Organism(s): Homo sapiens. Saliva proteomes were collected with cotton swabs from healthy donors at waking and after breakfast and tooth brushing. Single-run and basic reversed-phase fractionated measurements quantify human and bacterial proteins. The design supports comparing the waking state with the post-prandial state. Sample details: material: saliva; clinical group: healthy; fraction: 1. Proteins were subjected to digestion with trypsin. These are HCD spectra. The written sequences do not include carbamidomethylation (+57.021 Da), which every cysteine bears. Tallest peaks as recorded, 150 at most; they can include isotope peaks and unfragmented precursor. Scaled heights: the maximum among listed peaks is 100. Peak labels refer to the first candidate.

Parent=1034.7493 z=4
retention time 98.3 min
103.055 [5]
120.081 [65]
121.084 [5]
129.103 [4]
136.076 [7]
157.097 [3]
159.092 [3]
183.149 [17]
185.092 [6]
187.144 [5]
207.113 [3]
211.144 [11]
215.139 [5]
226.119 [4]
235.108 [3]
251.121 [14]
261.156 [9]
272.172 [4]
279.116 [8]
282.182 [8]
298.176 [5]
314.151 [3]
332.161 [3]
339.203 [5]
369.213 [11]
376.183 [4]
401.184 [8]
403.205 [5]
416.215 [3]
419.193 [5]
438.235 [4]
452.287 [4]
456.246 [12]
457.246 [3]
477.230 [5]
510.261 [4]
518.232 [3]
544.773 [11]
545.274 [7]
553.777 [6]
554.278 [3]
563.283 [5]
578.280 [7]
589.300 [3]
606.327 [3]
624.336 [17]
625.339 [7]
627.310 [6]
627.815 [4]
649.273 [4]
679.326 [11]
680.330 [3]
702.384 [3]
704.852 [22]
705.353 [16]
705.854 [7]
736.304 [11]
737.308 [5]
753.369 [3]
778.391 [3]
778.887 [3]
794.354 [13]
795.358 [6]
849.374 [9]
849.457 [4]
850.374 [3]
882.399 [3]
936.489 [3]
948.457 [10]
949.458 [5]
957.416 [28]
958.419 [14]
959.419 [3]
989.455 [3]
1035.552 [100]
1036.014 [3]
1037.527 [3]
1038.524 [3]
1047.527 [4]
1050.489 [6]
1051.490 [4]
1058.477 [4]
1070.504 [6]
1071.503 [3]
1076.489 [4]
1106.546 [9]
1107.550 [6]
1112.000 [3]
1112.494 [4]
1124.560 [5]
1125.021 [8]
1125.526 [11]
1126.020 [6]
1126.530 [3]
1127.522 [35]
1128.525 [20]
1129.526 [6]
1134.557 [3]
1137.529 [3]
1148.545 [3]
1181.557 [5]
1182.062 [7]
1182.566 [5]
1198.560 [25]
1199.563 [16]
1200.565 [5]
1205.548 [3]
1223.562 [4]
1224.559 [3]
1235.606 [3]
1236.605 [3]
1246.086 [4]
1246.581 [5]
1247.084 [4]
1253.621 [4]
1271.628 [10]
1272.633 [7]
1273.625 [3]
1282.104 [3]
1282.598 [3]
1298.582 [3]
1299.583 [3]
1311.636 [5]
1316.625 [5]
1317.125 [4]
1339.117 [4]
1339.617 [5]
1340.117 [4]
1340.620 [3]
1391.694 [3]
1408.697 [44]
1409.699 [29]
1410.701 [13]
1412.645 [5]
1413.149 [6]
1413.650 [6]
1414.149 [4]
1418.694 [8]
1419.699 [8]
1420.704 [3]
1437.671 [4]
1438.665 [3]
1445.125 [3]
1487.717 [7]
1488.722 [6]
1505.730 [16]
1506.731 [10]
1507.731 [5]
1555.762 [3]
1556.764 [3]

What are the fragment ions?
120.081 Imm-F
121.084 Imm-F iso1
129.103 y1-H2O
136.076 Imm-Y
157.097 a2
183.149 PL-CO internal
185.092 b2
207.113 SF-CO internal
211.144 PL internal
226.119 PQ internal
235.108 SF internal
261.156 y2
282.182 PLA internal
298.176 b3
314.151 FSP-H2O internal
332.161 FSP internal
339.203 PIAG internal
369.213 b4
376.183 y3
419.193 FSPS internal
438.235 b5-H2O
452.287 PIAGI internal
456.246 b5
457.246 b5 iso1
477.230 y4
578.280 y5
589.300 PSFSLG internal
606.327 b7-H2O
624.336 b7
625.339 b7 iso1
679.326 y6
680.330 y6 iso1
704.852 y13++
705.353 y13++ iso1
705.854 y13++ iso2
778.391 y14++
778.887 y14++ iso1
794.354 y7
795.358 y7 iso1
957.416 y8
958.419 y8 iso1
959.419 y8 iso2
1037.527 b11
1038.524 b11 iso1
1050.489 y20++
1070.504 y9
1071.503 y9 iso1
1106.546 b12-H2O
1107.550 b12-H2O iso1
1124.560 b12
1127.522 y10
1128.525 y10 iso1
1129.526 y10 iso2
1198.560 y11
1199.563 y11 iso1
1200.565 y11 iso2
1253.621 b13-H2O
1271.628 b13
1272.633 b13 iso1
1311.636 y12
1408.697 y13
1409.699 y13 iso1
1410.701 y13 iso2
1418.694 b14
1419.699 b14 iso1
1420.704 b14 iso2
1487.717 b15-H2O
1488.722 b15-H2O iso1
1505.730 b15
1506.731 b15 iso1
1507.731 b15 iso2
1555.762 y14
1556.764 y14 iso1

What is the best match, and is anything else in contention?
SPLASPAPQSTSFFSPSFSLGLGDDSFPIAGIYDTTTDNK - near certain, 99%

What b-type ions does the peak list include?
b2, b3, b4, b5, b7, b11, b12, b13, b14 and b15.

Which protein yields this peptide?
Envoplakin (EVPL, Q92817), residues 1799 to 1838.

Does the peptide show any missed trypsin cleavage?
No site was missed.